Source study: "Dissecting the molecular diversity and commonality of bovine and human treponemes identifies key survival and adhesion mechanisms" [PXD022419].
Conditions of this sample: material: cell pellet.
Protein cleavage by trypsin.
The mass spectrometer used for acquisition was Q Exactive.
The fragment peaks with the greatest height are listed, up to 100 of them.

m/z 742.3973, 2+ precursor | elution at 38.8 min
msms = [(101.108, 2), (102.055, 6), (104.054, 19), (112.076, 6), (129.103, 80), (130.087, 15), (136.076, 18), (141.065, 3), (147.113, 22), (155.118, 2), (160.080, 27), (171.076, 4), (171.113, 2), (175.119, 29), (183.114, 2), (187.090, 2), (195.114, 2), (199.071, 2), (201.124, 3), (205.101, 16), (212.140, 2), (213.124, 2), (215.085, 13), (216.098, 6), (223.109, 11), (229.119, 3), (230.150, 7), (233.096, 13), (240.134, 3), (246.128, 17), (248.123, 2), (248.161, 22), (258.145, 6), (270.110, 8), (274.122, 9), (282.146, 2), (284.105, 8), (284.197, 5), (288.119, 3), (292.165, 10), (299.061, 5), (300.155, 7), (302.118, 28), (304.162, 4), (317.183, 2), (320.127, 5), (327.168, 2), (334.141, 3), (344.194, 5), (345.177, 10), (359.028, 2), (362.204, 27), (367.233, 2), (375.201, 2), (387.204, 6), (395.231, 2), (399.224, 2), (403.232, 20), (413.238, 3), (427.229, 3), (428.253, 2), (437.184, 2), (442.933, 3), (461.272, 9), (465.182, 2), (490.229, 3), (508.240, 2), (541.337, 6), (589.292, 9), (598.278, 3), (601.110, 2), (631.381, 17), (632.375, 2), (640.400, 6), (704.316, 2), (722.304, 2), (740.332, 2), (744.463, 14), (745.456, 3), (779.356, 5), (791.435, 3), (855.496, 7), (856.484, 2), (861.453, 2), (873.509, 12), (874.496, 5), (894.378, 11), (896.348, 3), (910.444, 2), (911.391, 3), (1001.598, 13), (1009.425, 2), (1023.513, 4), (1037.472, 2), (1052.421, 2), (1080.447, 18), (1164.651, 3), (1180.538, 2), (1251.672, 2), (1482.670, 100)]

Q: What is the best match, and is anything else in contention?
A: MTSYKELGLVNTK
Certainty: 99%

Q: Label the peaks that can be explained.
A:
- 147.113: y1
- 248.161: y2
- 362.204: y3
- 461.272: y4
- 631.381: y6
- 744.463: y7
- 873.509: y8
- 1001.598: y9
- 1164.651: y10
- 233.096: b2
- 320.127: b3
- 740.332: b6
- 910.444: b8
- 1023.513: b9
- 129.103: y1-H2O
- 130.087: y1-NH3
- 230.150: y2-H2O
- 344.194: y3-H2O
- 345.177: y3-NH3
- 855.496: y8-H2O
- 856.484: y8-NH3
- 428.253: y8-H2O 2+
- 215.085: b2-H2O
- 302.118: b3-H2O
- 465.182: b4-H2O
- 205.101: a2
- 282.146: int ELG-H2O
- 284.197: int LGL
- 300.155: int ELG
- 413.238: int ELGL
- 508.240: int SYKE
- 101.108: immonium K
- 102.055: immonium E
- 104.054: immonium M
- 136.076: immonium Y

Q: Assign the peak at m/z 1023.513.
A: Assignment for m/z 1023.513: b9, i.e. the first 9 residues (MTSYKELGL), charge 1+.

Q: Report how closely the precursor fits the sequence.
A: Calculated m/z 742.3949 implies an error of +3.3 ppm.